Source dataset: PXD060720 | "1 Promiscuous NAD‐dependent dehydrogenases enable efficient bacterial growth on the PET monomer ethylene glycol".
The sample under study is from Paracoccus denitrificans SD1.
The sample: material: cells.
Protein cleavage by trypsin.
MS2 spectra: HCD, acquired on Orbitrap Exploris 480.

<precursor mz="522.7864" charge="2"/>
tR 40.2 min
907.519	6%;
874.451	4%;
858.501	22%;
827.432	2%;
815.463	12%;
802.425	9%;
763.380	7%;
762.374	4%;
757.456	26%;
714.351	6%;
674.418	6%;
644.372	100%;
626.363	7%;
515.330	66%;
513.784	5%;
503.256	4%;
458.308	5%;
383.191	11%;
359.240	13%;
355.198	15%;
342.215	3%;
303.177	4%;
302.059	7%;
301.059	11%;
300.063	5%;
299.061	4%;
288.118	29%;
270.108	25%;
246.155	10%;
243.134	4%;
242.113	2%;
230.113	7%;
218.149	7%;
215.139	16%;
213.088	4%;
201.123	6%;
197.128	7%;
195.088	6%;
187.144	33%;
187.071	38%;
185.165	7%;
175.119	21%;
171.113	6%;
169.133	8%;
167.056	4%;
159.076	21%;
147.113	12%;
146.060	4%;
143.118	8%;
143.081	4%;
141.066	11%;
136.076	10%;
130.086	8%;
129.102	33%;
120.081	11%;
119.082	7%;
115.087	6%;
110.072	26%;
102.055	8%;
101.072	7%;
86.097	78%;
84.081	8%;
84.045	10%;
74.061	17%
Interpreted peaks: y1 (175.119) | y2 (246.155) | y3 (359.240) | y4 (458.308) | y5 (515.330) | y6 (644.372) | y7 (757.456) | y8 (858.501) | b2 (187.071) | b3 (288.118) | y3-17 (342.215) | y6-18 (626.363) | b3-18 (270.108) | b4-18 (383.191) | a2 (159.076) | p-18^2 (513.784) | internal TI-28 (187.144) | internal TI-18 (197.128) | internal TI (215.139) | internal IE (243.134) | immonium T (74.061) | immonium E-18 (84.045) | immonium L/I (86.097) | immonium E (102.055)
Likeliest peptide: GETIEGVIAR
Posterior probability: 0.99
Chemical formula: C44H77N13O16
Theoretical neutral mass: 1043.5611 Da
Intensity explained: 64%
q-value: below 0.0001
Organism: Paracoccus denitrificans
Precursor neutral mass: 1043.558 Da
Stretches of unproven order: G1-E2